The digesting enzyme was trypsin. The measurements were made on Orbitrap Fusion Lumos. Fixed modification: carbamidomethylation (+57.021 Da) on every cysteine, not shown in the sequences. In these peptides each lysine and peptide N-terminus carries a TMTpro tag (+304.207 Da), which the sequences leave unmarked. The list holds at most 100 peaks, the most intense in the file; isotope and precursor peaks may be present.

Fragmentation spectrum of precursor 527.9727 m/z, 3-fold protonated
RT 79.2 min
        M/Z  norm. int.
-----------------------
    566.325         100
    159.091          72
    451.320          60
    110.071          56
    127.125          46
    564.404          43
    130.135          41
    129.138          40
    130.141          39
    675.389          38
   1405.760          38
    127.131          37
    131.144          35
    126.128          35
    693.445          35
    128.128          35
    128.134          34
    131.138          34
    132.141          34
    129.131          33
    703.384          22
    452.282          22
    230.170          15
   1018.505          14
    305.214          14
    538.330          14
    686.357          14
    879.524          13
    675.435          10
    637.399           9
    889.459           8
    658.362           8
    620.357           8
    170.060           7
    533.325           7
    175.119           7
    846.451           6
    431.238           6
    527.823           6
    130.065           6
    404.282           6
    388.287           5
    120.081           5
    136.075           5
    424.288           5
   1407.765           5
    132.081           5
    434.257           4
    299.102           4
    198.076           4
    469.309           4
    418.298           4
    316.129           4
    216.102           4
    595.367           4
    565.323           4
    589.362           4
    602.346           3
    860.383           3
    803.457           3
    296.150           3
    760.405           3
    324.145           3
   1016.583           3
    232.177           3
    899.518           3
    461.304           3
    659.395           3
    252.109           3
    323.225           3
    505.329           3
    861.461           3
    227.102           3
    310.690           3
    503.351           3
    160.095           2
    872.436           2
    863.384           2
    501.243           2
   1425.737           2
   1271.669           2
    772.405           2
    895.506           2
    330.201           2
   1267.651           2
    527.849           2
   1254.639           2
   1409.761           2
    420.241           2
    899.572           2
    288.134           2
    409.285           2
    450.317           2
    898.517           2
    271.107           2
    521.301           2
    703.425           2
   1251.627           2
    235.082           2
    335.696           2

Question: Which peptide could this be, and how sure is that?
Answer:
1. FNHWELK [99%]

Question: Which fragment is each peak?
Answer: 451.320 y1, 564.404 y2, 693.445 y3, 879.524 y4, 1016.583 y5, 452.282 b1, 566.325 b2, 703.384 b3, 889.459 b4, 1018.505 b5, 675.435 y3-H2O, 686.357 b3-NH3, 872.436 b4-NH3, 501.243 b5-NH3++, 424.288 a1, 538.330 a2, 675.389 a3, 252.109 NH internal, 288.134 WE-CO internal, 296.150 HW-CO internal, 316.129 WE internal, 324.145 HW internal, 110.071 imm H, 120.081 imm F, 159.091 imm W, 305.214 whole tag, 126.128 reporter, 127.125 reporter, 127.131 reporter, 128.128 reporter, 128.134 reporter, 129.131 reporter, 129.138 reporter, 130.135 reporter, 130.141 reporter, 131.138 reporter, 131.144 reporter, 132.141 reporter, 160.095 imm W isotope